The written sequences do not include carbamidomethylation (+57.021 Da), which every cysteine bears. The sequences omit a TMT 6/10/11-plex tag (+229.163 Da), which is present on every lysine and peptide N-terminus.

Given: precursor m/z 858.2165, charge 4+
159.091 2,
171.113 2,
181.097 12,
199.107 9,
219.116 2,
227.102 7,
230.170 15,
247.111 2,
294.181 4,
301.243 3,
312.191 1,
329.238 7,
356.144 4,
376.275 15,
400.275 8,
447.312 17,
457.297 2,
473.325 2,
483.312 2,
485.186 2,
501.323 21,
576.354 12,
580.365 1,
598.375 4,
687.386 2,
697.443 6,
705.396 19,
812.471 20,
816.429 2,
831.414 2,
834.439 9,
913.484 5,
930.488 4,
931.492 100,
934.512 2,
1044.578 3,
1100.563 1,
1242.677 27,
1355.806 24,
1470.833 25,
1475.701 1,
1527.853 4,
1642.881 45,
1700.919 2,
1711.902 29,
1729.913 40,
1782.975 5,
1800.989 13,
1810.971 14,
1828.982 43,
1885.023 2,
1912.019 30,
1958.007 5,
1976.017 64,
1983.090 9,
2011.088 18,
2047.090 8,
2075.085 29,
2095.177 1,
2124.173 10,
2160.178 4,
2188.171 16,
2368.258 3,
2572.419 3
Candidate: VATPVDWKDGDSVM[Oxidation]VLPTIPEEEAK, high
PTMs: oxidation on M14
Elemental formula: C145[13C]12H252N31[15N]3O48S
Precursor mass error: +0.3 ppm
Organism: Homo sapiens
Ions assigned: 931.492 (y6), 1976.017 (b14), 1642.881 (b11), 1828.982 (b13), 1729.913 (b12), 1912.019 (b14-64), 1711.902 (b12-18), 2075.085 (b15), 1242.677 (y9), 1470.833 (b9), 1355.806 (b8), 501.323 (b3), 812.471 (b6), 705.396 (y4), 2011.088 (b15-64), 447.312 (y2), 2188.171 (b16), 376.275 (y1), 230.170 (whole tag), 1810.971 (b13-18), 1800.989 (a13), 576.354 (y3), 181.097 (internal-TP-18), 2124.173 (b16-64), 834.439 (y5), 199.107 (internal-TP), 400.275 (b2), 2047.090 (a15), 329.238 (b1), 227.102 (internal-PE), 697.443 (b5), 913.484 (y6-18), 1958.007 (b14-18), 294.181 (internal-LPT-18), 2160.178 (a16), 598.375 (b4), 356.144 (internal-PEE), 1527.853 (b10), 2368.258 (b18-18), 301.243 (a1), 1044.578 (y7), 485.186 (internal-PEEE), 159.091 (imm(W)), 816.429 (y5-18), 247.111 (internal-VM[Oxidation]), 1700.919 (y13), 687.386 (y4-18), 483.312 (b3-18), 219.116 (internal-VM[Oxidation]-28), 171.113 (internal-TP-28), 473.325 (a3), 312.191 (internal-LPT), 580.365 (b4-18)

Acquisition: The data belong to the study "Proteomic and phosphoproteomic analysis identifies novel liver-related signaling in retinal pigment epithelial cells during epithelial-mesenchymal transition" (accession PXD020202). Material from Homo sapiens was analysed. The sample: strain: hiPSC-derived retinal pigment epithelium (from IMR-90 fibroblast iPSCs); material: cells. Protein digestion was performed with trypsin. MS used: Q Exactive. Multiply charged fragments may be listed at their singly charged m/z, since the data were charge-deconvoluted.